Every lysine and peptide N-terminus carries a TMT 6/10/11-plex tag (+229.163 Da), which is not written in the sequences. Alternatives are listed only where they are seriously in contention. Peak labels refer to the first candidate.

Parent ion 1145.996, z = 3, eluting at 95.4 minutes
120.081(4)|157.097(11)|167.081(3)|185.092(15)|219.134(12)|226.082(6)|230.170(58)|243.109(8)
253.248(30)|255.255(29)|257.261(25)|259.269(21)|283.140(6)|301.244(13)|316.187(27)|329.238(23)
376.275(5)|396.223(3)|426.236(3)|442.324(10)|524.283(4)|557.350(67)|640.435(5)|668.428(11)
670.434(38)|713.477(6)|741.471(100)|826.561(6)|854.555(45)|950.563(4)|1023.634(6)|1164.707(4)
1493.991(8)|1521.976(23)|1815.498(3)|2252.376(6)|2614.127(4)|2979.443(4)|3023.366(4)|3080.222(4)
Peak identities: 219.134 y2; 316.187 y3; 329.238 b1; 442.324 b2; 557.350 b3; 670.434 b4; 741.471 b5; 854.555 b6; 1521.976 b10; 426.236 y4-H2O; 301.244 a1; 713.477 a5; 826.561 a6; 1493.991 a10; 157.097 int(PS-CO); 167.081 int(PS-H2O); 185.092 int(PS); 243.109 int(QN); 283.140 int(PGQ); 396.223 int(PGQL); 524.283 int(PGQLQ); 668.428 int(PVNK); 120.081 Imm-F; 230.170 intact tag
Candidate: VLDLAIPVNKPGQLQSFLLSGTQNQPSL (confidence 90%)
Calculated monoisotopic mass: 3434.9543 Da; Share of listed intensity explained: 76%; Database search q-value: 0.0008; Measured neutral mass: 3434.966 Da

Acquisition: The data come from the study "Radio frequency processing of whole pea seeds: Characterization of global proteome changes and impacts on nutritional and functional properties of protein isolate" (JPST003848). Source species: Lathyrus oleraceus subsp. oleraceus. Sample details: material: seed protein isolate. Proteolytic enzyme: trypsin. The instrument in this experiment was Q Exactive.